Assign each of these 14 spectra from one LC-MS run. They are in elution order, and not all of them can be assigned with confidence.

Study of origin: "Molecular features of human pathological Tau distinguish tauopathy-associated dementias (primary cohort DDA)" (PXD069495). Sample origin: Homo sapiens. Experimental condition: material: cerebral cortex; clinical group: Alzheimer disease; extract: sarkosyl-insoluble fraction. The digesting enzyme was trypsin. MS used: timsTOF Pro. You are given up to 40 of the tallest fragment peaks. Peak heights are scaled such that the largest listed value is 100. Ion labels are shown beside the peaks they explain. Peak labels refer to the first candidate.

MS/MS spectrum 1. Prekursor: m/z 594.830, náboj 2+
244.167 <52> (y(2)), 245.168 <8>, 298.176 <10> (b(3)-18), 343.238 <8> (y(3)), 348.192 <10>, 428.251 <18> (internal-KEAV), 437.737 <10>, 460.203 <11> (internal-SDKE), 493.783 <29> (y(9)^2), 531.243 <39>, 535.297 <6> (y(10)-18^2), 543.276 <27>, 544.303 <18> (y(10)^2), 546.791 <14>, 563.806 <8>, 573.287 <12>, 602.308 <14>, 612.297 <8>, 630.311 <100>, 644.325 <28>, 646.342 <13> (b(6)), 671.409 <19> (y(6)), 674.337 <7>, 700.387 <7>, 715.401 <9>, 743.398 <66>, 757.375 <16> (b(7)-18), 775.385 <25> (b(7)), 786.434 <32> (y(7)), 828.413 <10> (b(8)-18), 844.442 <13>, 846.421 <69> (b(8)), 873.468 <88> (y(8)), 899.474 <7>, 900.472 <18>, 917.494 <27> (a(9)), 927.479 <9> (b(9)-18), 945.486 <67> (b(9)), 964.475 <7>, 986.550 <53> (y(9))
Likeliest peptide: TTISDKEAVPK
Est. probability: 0.99
Other candidates: nothing close
Chemical formula: C51H89N13O19

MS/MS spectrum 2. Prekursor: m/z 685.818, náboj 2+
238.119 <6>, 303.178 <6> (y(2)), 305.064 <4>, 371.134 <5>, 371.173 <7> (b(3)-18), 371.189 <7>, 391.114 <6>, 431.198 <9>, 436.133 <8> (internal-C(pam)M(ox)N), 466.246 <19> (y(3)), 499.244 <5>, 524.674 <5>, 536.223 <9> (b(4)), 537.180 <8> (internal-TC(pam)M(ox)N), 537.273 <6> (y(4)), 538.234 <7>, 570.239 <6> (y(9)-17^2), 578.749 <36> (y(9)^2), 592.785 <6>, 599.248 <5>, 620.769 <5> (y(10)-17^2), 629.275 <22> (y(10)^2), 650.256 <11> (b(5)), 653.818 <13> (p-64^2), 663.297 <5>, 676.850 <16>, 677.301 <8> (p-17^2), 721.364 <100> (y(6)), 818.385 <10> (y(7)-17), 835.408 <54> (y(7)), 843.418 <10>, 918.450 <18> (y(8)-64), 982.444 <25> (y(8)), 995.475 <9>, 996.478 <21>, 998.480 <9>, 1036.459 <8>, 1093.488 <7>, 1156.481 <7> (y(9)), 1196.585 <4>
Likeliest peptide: ITC(pam)M(ox)NPSAYQR
Est. probability: 0.99
Other candidates: nothing close
Chemical formula: C56H91N17O19S2

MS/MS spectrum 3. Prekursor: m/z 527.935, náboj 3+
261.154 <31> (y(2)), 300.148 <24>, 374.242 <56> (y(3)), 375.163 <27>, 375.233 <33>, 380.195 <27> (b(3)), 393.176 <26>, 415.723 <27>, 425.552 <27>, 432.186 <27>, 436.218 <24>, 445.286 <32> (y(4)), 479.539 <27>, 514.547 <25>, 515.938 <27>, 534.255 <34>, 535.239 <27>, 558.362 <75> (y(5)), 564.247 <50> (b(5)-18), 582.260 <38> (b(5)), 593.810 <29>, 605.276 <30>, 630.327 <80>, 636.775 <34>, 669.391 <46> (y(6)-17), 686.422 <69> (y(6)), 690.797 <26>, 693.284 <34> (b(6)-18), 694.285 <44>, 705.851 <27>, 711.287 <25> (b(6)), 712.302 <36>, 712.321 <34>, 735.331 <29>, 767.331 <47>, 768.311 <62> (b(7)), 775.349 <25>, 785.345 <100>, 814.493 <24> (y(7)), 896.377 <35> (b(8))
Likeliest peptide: ELHDSEGQQLALNK
Est. probability: 0.99
Other candidates: nothing close
Chemical formula: C66H108N20O25

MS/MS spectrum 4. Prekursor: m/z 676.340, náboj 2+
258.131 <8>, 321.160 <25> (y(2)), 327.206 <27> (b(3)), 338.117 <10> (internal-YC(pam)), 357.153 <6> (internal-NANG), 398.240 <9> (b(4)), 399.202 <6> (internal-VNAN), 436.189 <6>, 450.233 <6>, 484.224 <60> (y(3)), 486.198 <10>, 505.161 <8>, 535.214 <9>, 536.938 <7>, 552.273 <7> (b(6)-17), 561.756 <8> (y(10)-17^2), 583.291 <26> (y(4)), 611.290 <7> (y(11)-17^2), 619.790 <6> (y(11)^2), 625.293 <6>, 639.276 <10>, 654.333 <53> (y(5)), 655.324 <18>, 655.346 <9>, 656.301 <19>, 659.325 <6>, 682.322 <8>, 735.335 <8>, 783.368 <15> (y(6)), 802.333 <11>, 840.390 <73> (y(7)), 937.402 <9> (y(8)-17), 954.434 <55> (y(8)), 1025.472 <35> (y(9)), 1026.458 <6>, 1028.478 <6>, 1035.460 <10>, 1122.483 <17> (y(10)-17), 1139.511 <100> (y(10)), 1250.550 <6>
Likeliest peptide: LVNANGEAVYC(pam)K
Est. probability: 0.99
Other candidates: nothing close
Chemical formula: C58H94N16O19S

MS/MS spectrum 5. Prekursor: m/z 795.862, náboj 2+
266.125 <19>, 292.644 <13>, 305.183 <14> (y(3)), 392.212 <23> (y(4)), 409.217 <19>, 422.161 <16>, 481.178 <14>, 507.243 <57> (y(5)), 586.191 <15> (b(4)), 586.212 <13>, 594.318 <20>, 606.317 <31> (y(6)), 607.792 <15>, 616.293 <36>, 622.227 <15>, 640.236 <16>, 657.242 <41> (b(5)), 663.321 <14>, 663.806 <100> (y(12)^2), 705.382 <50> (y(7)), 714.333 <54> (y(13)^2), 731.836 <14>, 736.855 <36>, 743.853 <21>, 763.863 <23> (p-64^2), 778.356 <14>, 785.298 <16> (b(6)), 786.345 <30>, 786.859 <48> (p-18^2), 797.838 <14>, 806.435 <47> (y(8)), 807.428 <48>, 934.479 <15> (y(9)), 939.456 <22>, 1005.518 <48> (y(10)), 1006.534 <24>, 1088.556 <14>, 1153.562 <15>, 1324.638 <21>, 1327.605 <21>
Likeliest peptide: YTC(pam)M(ox)AQTVVDSASK
Est. probability: 0.99
Other candidates: nothing close
Chemical formula: C65H107N17O25S2

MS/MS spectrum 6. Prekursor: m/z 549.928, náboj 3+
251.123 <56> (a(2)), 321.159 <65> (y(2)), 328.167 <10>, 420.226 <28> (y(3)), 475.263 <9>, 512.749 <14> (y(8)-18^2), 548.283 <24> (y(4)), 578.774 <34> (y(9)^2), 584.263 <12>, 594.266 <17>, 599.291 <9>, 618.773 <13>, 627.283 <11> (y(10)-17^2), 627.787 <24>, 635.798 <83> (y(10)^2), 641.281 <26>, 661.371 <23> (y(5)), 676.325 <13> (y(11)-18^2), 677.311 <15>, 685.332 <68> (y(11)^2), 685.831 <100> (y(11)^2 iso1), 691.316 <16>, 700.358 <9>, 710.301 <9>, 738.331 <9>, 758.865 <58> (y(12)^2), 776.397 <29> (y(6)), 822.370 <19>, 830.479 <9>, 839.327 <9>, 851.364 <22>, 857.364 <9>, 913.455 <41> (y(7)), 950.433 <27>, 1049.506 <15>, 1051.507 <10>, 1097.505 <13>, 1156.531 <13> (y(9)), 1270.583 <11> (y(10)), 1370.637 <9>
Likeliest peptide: MFVNNEHDLQVC(pam)K
Est. probability: 0.99
Other candidates: nothing close
Chemical formula: C70H110N20O22S2

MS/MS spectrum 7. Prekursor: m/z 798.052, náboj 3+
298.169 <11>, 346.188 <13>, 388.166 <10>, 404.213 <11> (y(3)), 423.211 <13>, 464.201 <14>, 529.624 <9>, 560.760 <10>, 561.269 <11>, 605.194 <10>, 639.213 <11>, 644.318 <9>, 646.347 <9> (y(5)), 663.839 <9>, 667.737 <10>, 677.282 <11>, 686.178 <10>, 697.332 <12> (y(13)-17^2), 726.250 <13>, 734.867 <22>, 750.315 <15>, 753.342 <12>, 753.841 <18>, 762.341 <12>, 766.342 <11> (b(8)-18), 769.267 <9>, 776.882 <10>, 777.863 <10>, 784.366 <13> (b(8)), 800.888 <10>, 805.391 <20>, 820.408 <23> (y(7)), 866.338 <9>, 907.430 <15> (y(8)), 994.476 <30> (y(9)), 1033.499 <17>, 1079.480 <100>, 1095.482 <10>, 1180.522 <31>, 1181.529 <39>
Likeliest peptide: SQNSPQAAPTSSLESSSSIEQEK
Est. probability: 0.90
Other candidates: nothing close
Chemical formula: C96H158N28O43

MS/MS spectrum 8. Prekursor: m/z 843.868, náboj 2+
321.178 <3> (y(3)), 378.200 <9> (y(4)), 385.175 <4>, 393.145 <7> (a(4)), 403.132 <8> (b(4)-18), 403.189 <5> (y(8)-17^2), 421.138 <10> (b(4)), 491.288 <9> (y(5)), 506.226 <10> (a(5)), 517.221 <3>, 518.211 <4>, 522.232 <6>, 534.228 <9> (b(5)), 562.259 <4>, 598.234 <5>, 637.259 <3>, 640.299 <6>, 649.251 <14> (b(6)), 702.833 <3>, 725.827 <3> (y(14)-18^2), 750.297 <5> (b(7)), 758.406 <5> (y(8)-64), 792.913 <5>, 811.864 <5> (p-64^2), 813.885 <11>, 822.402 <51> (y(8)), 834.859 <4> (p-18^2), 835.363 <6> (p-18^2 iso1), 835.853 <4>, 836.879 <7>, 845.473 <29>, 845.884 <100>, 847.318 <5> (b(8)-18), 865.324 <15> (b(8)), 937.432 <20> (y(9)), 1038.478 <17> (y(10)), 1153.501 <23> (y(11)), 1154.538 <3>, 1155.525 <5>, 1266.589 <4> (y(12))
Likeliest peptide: MSDSLDTDPSM(ox)LGSSK
Est. probability: 0.99
Other candidates: nothing close
Chemical formula: C66H111N17O30S2

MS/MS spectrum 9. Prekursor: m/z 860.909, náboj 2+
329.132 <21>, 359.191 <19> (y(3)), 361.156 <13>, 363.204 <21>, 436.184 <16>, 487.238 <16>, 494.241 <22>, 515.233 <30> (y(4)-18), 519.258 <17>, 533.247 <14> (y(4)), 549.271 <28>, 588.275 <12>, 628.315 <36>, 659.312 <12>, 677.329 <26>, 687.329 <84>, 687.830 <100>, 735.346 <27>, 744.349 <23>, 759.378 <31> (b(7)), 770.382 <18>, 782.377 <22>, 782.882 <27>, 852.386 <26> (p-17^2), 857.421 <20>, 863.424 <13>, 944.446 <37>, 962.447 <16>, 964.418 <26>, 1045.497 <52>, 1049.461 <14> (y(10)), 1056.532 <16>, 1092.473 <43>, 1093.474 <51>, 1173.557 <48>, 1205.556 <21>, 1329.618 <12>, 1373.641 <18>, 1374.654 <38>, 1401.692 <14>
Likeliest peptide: GLIQEMSGDASVC(pam)PDK
Est. probability: 0.90
Other candidates: nothing close
Chemical formula: C70H117N19O27S2
Probable second peptide in the scan: SAYGGLQTSSYLMSTR (2+, m/z 861.42): 436.184 [b(5)]; 494.241 [y(4)]; 549.271 [b(6)]; 677.329 [b(7)]; 770.382 [y(6)]; 857.421 [y(7)]; 944.446 [y(8)]; 1045.497 [y(9)]; 1173.557 [y(10)]

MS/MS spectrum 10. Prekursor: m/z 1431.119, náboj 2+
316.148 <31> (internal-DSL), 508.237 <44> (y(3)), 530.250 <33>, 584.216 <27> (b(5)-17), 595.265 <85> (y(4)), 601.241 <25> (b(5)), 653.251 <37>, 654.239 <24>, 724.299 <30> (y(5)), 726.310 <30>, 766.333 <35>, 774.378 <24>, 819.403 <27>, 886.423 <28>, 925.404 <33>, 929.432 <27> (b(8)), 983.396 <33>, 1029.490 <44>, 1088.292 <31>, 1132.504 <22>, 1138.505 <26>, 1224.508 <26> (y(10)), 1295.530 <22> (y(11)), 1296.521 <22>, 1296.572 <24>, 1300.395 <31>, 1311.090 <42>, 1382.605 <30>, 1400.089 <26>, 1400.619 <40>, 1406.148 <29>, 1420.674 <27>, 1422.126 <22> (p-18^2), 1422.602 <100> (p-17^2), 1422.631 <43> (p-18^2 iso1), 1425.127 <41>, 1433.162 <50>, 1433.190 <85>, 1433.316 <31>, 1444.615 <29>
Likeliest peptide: QDLEDSLQAQQYFADANEAESWM(ox)R
Est. probability: 0.90
Other candidates: nothing close
Chemical formula: C121H177N33O46S

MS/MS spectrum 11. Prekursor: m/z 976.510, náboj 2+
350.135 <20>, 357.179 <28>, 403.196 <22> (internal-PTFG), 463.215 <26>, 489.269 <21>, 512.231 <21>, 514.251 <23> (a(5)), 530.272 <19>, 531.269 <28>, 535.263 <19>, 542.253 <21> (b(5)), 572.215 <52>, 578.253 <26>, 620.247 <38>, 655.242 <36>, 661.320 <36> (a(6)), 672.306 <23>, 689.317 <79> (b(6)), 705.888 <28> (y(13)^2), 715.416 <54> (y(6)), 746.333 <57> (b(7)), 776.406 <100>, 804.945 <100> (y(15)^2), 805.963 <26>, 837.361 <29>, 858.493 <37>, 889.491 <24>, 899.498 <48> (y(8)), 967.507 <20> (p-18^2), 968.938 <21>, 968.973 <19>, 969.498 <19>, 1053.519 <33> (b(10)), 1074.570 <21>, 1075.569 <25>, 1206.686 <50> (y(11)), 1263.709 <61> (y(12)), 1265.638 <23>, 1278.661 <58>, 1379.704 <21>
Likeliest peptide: EDVPTFGPPLPSPPVFQK
Est. probability: 0.90
Other candidates: nothing close
Chemical formula: C93H138N20O26
Probable second peptide in the scan: NLEGYVGFANLPNQVYR (2+, m/z 977.48): 357.179 [b(3)]; 776.406 [y(6)]; 889.491 [y(7)]; 1074.570 [y(9)]; 1278.661 [y(11)]

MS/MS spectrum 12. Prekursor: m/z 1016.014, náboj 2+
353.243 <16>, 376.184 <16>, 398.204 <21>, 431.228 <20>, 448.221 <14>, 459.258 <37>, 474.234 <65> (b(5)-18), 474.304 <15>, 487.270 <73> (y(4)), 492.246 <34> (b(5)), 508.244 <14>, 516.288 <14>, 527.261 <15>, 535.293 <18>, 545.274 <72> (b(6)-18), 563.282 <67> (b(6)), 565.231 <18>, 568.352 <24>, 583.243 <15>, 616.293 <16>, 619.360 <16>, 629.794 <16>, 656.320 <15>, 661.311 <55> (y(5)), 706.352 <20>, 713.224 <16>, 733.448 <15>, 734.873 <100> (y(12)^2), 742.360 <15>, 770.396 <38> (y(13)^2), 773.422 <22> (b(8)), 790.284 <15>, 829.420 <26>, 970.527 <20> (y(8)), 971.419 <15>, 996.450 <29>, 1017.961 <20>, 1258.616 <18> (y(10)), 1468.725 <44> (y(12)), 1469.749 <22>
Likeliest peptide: SVSAFAPIC(pam)NPVLC(pam)PWGK
Est. probability: 0.90
Other candidates: nothing close
Chemical formula: C93H143N23O24S2

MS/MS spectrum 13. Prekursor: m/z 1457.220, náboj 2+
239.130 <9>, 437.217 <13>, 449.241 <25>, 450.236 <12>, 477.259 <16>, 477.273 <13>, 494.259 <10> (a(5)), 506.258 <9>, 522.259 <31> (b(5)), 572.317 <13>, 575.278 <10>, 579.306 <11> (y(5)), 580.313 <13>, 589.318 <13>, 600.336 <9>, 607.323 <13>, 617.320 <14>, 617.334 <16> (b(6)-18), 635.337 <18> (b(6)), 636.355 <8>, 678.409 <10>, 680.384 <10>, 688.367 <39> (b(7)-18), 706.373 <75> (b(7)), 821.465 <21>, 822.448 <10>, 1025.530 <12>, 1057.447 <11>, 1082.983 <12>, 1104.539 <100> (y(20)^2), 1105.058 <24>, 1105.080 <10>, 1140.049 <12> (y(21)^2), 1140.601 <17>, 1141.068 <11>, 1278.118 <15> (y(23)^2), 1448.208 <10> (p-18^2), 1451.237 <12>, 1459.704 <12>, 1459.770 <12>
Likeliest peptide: GTVTYIAPPGNYDTSDVVLELEFEGVK
Est. probability: 0.60
Other candidates: nothing close

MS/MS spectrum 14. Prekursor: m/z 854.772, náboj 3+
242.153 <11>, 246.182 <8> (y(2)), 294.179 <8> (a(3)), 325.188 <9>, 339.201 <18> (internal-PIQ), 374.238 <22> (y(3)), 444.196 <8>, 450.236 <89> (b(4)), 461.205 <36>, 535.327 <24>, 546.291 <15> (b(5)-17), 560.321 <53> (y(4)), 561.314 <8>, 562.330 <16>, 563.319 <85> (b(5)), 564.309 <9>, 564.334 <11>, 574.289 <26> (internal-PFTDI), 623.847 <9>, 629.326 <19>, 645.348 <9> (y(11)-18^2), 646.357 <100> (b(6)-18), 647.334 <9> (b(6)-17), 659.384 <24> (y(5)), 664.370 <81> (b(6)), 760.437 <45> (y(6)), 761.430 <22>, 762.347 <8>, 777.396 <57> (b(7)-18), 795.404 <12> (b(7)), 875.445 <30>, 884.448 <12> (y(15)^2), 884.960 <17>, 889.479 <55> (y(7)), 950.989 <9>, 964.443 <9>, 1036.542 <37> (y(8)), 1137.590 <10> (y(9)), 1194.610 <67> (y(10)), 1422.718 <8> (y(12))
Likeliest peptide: (pyro)-QPIQITMPFTDIGTFETVWQVK
Est. probability: 0.99
Other candidates: nothing close
Chemical formula: C120H180N26O34S